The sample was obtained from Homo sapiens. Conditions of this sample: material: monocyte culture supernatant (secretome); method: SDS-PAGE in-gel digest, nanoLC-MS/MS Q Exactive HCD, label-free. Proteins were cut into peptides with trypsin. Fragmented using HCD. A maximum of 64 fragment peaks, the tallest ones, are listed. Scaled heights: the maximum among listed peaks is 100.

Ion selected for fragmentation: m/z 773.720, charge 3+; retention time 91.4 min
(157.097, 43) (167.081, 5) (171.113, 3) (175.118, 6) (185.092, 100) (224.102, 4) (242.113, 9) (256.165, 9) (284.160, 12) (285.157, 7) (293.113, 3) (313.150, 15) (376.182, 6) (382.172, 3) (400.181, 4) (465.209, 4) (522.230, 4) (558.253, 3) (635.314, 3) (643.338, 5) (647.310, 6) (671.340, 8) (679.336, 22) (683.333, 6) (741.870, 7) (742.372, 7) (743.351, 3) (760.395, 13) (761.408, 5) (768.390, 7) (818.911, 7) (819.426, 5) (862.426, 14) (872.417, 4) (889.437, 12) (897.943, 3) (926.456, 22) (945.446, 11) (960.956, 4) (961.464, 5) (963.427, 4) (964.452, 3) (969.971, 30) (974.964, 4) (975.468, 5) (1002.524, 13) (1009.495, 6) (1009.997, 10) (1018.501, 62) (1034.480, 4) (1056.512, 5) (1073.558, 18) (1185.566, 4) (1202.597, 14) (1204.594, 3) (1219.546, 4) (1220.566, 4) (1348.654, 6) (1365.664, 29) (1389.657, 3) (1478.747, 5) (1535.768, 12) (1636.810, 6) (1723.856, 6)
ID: (+42.01)-AAVPSGASTGIYEALELRDNDK 99%
Formula: C99H159N27O37; Calculated monoisotopic mass: 2318.1390 Da; Share of listed intensity explained: 81%; Bond coverage: 17 of 21; Protein: Alpha-enolase (ENO1, P06733); Species: Homo sapiens; Order not shown by the fragments: A1-A2, R18-D19, N20-K22
Explained peaks:
| m/z | ion |
|---|---|
| 376.18 | y3 |
| 647.31 | y5 |
| 760.40 | y6 |
| 889.44 | y7 |
| 1002.52 | y8 |
| 1073.56 | y9 |
| 1202.60 | y10 |
| 1365.66 | y11 |
| 1478.75 | y12 |
| 1535.77 | y13 |
| 768.39 | y13^2+ |
| 1636.81 | y14 |
| 818.91 | y14^2+ |
| 1723.86 | y15 |
| 862.43 | y15^2+ |
| 897.94 | y16^2+ |
| 926.46 | y17^2+ |
| 969.97 | y18^2+ |
| 1018.50 | y19^2+ |
| 679.34 | y19^3+ |
| 185.09 | b2 |
| 284.16 | b3 |
| 683.33 | b8 |
| 872.42 | y7-NH3 |
| 1185.57 | y10-NH3 |
| 961.46 | y18-NH3^2+ |
| 1009.50 | y19-H2O^2+ |
| 167.08 | b2-H2O |
| 157.10 | a2 |
| 256.17 | a3 |
| 171.11 | AV internal |
| 224.10 | PSG-H2O internal |
| 242.11 | PSG internal |
| 293.11 | YE internal |
| 313.15 | PSGA internal |
| 400.18 | PSGAS internal |
| 1010.00 | y19-H2O^2+ M+1 |